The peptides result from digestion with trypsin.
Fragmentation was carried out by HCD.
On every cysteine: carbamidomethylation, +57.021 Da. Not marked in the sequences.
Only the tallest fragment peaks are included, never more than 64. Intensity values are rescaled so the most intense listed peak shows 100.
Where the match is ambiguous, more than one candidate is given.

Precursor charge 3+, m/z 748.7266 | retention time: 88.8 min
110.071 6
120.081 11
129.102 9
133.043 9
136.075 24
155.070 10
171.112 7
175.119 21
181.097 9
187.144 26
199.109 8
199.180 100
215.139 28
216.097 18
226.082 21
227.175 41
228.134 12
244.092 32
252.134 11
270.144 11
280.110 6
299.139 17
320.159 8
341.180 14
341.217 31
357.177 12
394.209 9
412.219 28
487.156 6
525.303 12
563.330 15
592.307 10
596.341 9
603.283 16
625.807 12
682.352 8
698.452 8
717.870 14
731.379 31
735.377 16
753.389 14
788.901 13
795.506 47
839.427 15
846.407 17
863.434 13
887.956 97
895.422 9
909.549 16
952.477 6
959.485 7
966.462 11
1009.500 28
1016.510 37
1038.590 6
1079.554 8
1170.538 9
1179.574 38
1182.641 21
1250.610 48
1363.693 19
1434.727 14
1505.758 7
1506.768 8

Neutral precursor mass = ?
It is 2243.158 Da, since (m/z − 1.00728) × 3 gives that value.

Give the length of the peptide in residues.
A total of 22 residues.

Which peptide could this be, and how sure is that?
IINEPTAAAIAYGLDKGGQGER
Conf.: 99%

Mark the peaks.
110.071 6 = ?
120.081 11 = ?
129.102 9 = ?
133.043 9 = ?
136.075 24 = imm Y
155.070 10 = ?
171.112 7 = int(GL)
175.119 21 = y1
181.097 9 = y3²⁺
187.144 26 = ?
199.109 8 = int(PT)
199.180 100 = a2
215.139 28 = ?
216.097 18 = int(NE-CO)
226.082 21 = int(NE-H2O)
227.175 41 = b2
228.134 12 = int(IN)
244.092 32 = int(NE)
252.134 11 = int(PTA-H2O)
270.144 11 = int(PTA)
280.110 6 = ?
299.139 17 = ?
320.159 8 = ?
341.180 14 = int(PTAA)
341.217 31 = b3
357.177 12 = int(INE)
394.209 9 = ?
412.219 28 = int(PTAAA)
487.156 6 = ?
525.303 12 = int(PTAAAI)
563.330 15 = ?
592.307 10 = ?
596.341 9 = ?
603.283 16 = y6
625.807 12 = y12²⁺
682.352 8 = y13²⁺
698.452 8 = ?
717.870 14 = y14²⁺
731.379 31 = y7
735.377 16 = ?
753.389 14 = y15²⁺
788.901 13 = y16²⁺
795.506 47 = ?
839.427 15 = y17²⁺
846.407 17 = y8
863.434 13 = ?
887.956 97 = y18²⁺
895.422 9 = ?
909.549 16 = ?
952.477 6 = y19²⁺
959.485 7 = y9
966.462 11 = ?
1009.500 28 = y20²⁺
1016.510 37 = y10
1038.590 6 = ?
1079.554 8 = ?
1170.538 9 = ?
1179.574 38 = y11
1182.641 21 = ?
1250.610 48 = y12
1363.693 19 = y13
1434.727 14 = y14
1505.758 7 = y15
1506.768 8 = y15 M+1